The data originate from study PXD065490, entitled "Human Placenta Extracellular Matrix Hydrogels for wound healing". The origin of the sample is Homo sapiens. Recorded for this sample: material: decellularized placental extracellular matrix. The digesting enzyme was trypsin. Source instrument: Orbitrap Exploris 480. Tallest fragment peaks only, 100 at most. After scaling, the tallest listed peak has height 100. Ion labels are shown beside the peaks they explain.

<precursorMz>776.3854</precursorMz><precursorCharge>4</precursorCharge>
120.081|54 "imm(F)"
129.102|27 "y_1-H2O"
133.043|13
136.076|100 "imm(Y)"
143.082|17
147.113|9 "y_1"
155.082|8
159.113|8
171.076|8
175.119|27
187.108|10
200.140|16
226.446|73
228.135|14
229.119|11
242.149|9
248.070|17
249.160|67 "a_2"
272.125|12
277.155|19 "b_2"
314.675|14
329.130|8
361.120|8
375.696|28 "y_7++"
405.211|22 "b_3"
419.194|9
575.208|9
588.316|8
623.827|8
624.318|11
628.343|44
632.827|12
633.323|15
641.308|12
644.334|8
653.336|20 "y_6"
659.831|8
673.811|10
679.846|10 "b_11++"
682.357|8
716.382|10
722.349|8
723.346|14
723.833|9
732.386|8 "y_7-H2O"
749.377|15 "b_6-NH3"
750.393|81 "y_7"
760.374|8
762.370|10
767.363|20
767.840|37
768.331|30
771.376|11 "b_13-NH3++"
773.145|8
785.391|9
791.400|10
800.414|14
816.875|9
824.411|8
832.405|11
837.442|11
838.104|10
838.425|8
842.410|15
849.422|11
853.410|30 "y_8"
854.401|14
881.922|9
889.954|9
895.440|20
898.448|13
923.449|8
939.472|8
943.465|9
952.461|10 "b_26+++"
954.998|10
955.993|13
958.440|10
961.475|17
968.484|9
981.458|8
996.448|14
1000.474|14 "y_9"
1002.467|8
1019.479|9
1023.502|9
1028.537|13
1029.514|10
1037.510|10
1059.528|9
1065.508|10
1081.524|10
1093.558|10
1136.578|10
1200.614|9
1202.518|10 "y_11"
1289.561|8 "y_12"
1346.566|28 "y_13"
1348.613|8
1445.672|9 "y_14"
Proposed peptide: YIQVVYLHNNNISVVGSSDFCPPGHNTK, 90%
Modifications: none; Chemical formula: C138H208N38O42S; Calculated mass: 3101.5029 Da; Backbone bonds with an ion: 13 of 27; Protein match: Decorin (DCN, P07585); Neutral mass: 3101.512 Da; Stretches of unproven order: Y1-I2, V4-N11, I12-V14, S18-D19, P23-N26